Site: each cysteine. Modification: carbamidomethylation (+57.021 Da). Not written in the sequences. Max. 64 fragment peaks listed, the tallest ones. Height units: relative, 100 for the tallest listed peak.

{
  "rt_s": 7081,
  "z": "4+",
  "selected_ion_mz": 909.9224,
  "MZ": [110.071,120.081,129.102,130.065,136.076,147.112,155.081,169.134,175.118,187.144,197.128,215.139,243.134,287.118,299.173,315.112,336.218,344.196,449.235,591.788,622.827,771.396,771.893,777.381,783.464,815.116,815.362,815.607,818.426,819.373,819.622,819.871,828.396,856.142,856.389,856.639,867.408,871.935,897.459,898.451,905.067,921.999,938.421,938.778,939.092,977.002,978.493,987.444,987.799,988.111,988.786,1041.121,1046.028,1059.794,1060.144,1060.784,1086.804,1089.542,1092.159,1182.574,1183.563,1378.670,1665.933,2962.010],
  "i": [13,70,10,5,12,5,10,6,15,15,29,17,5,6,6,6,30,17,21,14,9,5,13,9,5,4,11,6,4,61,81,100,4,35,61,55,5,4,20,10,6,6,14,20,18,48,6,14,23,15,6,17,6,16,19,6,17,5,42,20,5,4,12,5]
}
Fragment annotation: y1 175.118 | y6^2 336.218 | y11^2 622.827 | y14^2 771.396 | y16^2 871.935 | y18^2 977.002 | y25^3 938.421 | y26^3 987.444 | y28^3 1059.794 | y29^3 1092.159 | y29^4 819.373 | y30^4 856.142 | b2 215.139 | b2-18 197.128 | b3-18 344.196 | a2 187.144 | internal PGC 315.112 | imm(H) 110.071 | imm(F) 120.081 | y14^2 iso1 771.893 | y29^4 iso1 819.622 | y29^4 iso2 819.871 | y30^4 iso1 856.389 | y30^4 iso2 856.639
Putative peptide: ITFPGCFTNTCCSHPLSNPAELEESDALGVRR via the M+1 peak (medium, 80%); or ITFPGCFTN(+0.98)TCCSHPLSNPAELEESDALGVRR (very low, 10%)
Protein: Isopentenyl-diphosphate Delta-isomerase 1 (IDI1, Q13907); Residues: 75-106

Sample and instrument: The specimen is from Homo sapiens. The proteins underwent trypsin digestion. Fragment ions were generated by HCD.